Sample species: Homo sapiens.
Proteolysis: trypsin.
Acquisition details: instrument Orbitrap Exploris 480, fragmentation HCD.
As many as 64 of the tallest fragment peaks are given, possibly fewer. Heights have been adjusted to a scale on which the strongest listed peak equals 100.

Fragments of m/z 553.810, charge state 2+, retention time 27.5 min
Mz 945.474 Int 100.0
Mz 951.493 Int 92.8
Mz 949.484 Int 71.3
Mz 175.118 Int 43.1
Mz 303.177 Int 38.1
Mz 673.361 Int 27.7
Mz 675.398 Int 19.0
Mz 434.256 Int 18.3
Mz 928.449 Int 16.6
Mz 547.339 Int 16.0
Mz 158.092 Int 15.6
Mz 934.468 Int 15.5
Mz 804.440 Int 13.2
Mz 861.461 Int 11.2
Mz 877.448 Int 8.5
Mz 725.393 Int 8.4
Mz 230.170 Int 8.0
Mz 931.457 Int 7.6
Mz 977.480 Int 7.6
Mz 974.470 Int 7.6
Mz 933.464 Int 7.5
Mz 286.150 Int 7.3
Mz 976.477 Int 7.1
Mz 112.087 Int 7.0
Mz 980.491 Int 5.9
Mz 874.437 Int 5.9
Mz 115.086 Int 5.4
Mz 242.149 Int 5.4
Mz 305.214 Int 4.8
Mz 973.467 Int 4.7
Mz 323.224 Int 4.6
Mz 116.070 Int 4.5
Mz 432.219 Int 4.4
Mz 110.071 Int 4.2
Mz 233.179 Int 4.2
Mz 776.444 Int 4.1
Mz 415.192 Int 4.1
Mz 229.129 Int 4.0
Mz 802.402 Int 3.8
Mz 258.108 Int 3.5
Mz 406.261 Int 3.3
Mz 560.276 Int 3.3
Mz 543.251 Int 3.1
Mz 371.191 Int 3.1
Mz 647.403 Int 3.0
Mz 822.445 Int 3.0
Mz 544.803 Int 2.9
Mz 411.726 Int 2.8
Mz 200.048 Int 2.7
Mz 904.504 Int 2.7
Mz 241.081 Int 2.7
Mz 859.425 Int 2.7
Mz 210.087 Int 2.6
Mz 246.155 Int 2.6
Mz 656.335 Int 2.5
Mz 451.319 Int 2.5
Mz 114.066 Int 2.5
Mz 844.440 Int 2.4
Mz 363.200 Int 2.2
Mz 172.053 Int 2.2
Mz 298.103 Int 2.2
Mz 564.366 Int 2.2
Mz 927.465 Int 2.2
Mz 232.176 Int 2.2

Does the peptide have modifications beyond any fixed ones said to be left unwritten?
Yes, the peptide bears a TMTpro tag on the N-terminus.

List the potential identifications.
[+304.2071]-ELQEGAR - 99%

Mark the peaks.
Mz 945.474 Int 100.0 ?
Mz 951.493 Int 92.8 ?
Mz 949.484 Int 71.3 ?
Mz 175.118 Int 43.1 y1
Mz 303.177 Int 38.1 y3
Mz 673.361 Int 27.7 y6
Mz 675.398 Int 19.0 b3
Mz 434.256 Int 18.3 b1
Mz 928.449 Int 16.6 ?
Mz 547.339 Int 16.0 b2
Mz 158.092 Int 15.6 y1-17
Mz 934.468 Int 15.5 ?
Mz 804.440 Int 13.2 b4
Mz 861.461 Int 11.2 b5
Mz 877.448 Int 8.5 ?
Mz 725.393 Int 8.4 ?
Mz 230.170 Int 8.0 ?
Mz 931.457 Int 7.6 ?
Mz 977.480 Int 7.6 ?
Mz 974.470 Int 7.6 ?
Mz 933.464 Int 7.5 ?
Mz 286.150 Int 7.3 y3-17
Mz 976.477 Int 7.1 ?
Mz 112.087 Int 7.0 R-17 immonium
Mz 980.491 Int 5.9 ?
Mz 874.437 Int 5.9 ?
Mz 115.086 Int 5.4 ?
Mz 242.149 Int 5.4 ?
Mz 305.214 Int 4.8 cleaved tag
Mz 973.467 Int 4.7 ?
Mz 323.224 Int 4.6 ?
Mz 116.070 Int 4.5 ?
Mz 432.219 Int 4.4 y4
Mz 110.071 Int 4.2 ?
Mz 233.179 Int 4.2 ?
Mz 776.444 Int 4.1 a4
Mz 415.192 Int 4.1 y4-17
Mz 229.129 Int 4.0 y2-17
Mz 802.402 Int 3.8 ?
Mz 258.108 Int 3.5 internal EGA
Mz 406.261 Int 3.3 a1
Mz 560.276 Int 3.3 y5
Mz 543.251 Int 3.1 y5-17
Mz 371.191 Int 3.1 internal LQE
Mz 647.403 Int 3.0 a3
Mz 822.445 Int 3.0 ?
Mz 544.803 Int 2.9 parent-18^2
Mz 411.726 Int 2.8 ?
Mz 200.048 Int 2.7 ?
Mz 904.504 Int 2.7 ?
Mz 241.081 Int 2.7 ?
Mz 859.425 Int 2.7 ?
Mz 210.087 Int 2.6 ?
Mz 246.155 Int 2.6 y2
Mz 656.335 Int 2.5 y6-17
Mz 451.319 Int 2.5 ?
Mz 114.066 Int 2.5 ?
Mz 844.440 Int 2.4 b5-17
Mz 363.200 Int 2.2 ?
Mz 172.053 Int 2.2 ?
Mz 298.103 Int 2.2 ?
Mz 564.366 Int 2.2 ?
Mz 927.465 Int 2.2 ?
Mz 232.176 Int 2.2 ?

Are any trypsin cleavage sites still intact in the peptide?
None were missed.